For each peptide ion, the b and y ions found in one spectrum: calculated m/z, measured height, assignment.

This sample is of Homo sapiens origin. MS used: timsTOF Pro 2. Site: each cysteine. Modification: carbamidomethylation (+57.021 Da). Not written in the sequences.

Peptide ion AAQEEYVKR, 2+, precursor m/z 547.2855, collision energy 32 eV
<peaks>
271.1401,100 [b3]
400.1827,75 [b4]
565.3456,44 [y4]
692.2886,90 [b6]
694.3882,44 [y5]
823.4308,77 [y6]
951.4894,36 [y7]
1022.5266,60 [y8]
</peaks>

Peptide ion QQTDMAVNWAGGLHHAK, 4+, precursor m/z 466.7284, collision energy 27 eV
<peaks>
331.6903,63 [y6^2]
355.2088,27 [y3]
358.1721,49 [b3]
360.2010,72 [y7^2]
395.7196,71 [y8^2]
473.1991,74 [b4]
488.7592,100 [y9^2]
492.2677,72 [y4]
545.7807,53 [y10^2]
595.3149,70 [y11^2]
604.2396,77 [b5]
605.3518,57 [y5]
662.3733,54 [y6]
675.2767,57 [b6]
696.3537,49 [y13^2]
719.3947,72 [y7]
774.3451,85 [b7]
790.4318,72 [y8]
888.3880,45 [b8]
</peaks>

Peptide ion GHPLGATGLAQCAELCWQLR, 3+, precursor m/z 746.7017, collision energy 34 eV
<peaks>
288.2030,45 [y2]
292.1404,13 [b3]
346.1797,39 [b8^2]
381.6894,41 [y5^2]
402.7218,57 [b9^2]
405.2245,26 [b4]
416.2616,23 [y3]
438.2314,37 [y6^2]
438.2403,50 [b10^2]
502.2696,24 [b11^2]
502.7527,33 [y7^2]
533.2831,38 [b6]
582.2849,70 [b12^2]
602.3409,39 [y4]
617.8035,47 [b13^2]
618.2866,37 [y9^2]
634.3307,26 [b7]
682.3159,100 [y10^2]
682.3248,53 [b14^2]
691.3522,28 [b8]
717.8345,44 [y11^2]
738.8668,43 [b15^2]
762.3716,58 [y5]
774.3765,48 [y12^2]
804.4363,29 [b9]
818.8821,44 [b16^2]
875.4556,76 [y6]
875.4734,34 [b10]
917.4404,35 [y16^2]
975.9511,23 [b18^2]
1003.5320,33 [b11]
1004.4982,51 [y7]
1022.5088,25 [y18^2]
1032.4932,20 [b19^2]
1075.5353,39 [y8]
1163.5626,15 [b12]
1234.5997,26 [b13]
1235.5659,44 [y9]
1363.6245,26 [y10]
1363.6423,43 [b14]
1434.6616,18 [y11]
1476.7263,9 [b15]
</peaks>

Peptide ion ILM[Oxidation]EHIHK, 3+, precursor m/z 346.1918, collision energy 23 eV
<peaks>
284.1717,58 [y2]
397.2558,24 [y3]
405.7000,77 [y6^2]
462.2420,63 [y7^2]
534.3147,40 [y4]
640.3123,60 [b5]
663.3573,100 [y5]
810.3927,51 [y6]
</peaks>

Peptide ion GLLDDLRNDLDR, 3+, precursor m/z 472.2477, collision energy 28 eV
<peaks>
394.7041,27 [y6^2]
403.2299,17 [y3]
451.2462,33 [y7^2]
508.7596,27 [y8^2]
514.2507,15 [b5]
518.2569,18 [y4]
566.2731,29 [y9^2]
622.8151,100 [y10^2]
632.2998,25 [y5]
788.4009,13 [y6]
</peaks>

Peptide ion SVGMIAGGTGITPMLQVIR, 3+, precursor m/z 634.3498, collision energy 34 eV
<peaks>
244.1292,45 [b3]
375.1697,39 [b4]
387.2714,59 [y3]
428.7573,86 [y7^2]
479.2811,53 [y8^2]
488.2537,39 [b5]
515.3300,86 [y4]
559.2908,31 [b6]
628.4141,56 [y5]
643.3685,51 [y12^2]
673.3338,52 [b8]
707.3978,44 [y14^2]
759.4545,33 [y6]
774.3815,37 [b9]
831.4029,51 [b10]
856.5073,100 [y7]
944.4870,33 [b11]
957.5550,49 [y8]
1045.5347,31 [b12]
</peaks>

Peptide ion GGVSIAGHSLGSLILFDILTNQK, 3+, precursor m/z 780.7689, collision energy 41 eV
<peaks>
275.1714,30 [y2]
389.2143,41 [y3]
485.2718,20 [b6]
489.7664,40 [y8^2]
490.2620,76 [y4]
512.2645,30 [b12^2]
542.2933,6 [b7]
568.8066,26 [b13^2]
603.3461,77 [y5]
625.3486,71 [b14^2]
679.3522,36 [b8]
681.8906,39 [b15^2]
716.4301,70 [y6]
731.4192,17 [y13^2]
766.3842,18 [b9]
812.9383,35 [b17^2]
831.4570,82 [y7]
831.4772,69 [y15^2]
879.4683,56 [b10]
936.4897,18 [b11]
964.0360,28 [y18^2]
978.5255,78 [y8]
1023.5218,24 [b12]
1064.0940,22 [y20^2]
1091.6095,57 [y9]
1113.6283,21 [y21^2]
1136.6058,100 [b13]
1204.6936,7 [y10]
1249.6899,22 [b14]
1362.7739,3 [b15]
1461.8312,15 [y13]
</peaks>

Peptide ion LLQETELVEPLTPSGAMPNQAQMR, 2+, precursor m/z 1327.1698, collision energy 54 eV
<peaks>
434.2180,50 [y3]
484.2766,100 [b4]
505.2551,60 [y4]
585.3243,32 [b5]
714.3668,66 [b6]
747.3566,72 [y6]
827.4509,58 [b7]
844.4094,83 [y7]
926.5193,99 [b8]
975.4499,79 [y8]
1055.5619,85 [b9]
1103.5084,41 [y10]
1190.5405,16 [y11]
1265.6987,35 [b11]
1287.5933,46 [y12]
1366.7465,42 [b12]
1388.6410,61 [y13]
1598.7777,64 [y15]
</peaks>

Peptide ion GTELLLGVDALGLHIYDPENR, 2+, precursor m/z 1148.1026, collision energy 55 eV
<peaks>
401.2031,55 [b4]
515.2573,8 [y4]
630.2842,66 [y5]
783.4611,50 [b8]
793.3475,100 [y6]
1043.4905,47 [y8]
1213.5961,52 [y10]
1397.7172,79 [y12]
1665.9210,38 [b16]
</peaks>

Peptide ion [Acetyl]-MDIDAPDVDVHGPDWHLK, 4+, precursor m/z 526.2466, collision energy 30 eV
<peaks>
260.1969,69 [y2]
397.2558,68 [y3]
398.2110,44 [y6^2]
495.2512,77 [y8^2]
544.7855,48 [y9^2]
583.3351,38 [y4]
602.2989,100 [y10^2]
651.8331,90 [y11^2]
698.3621,57 [y5]
709.3466,43 [y12^2]
757.8730,42 [y13^2]
793.3915,78 [y14^2]
795.4148,50 [y6]
850.9050,38 [y15^2]
852.4363,83 [y7]
989.4952,53 [y8]
1088.5636,54 [y9]
</peaks>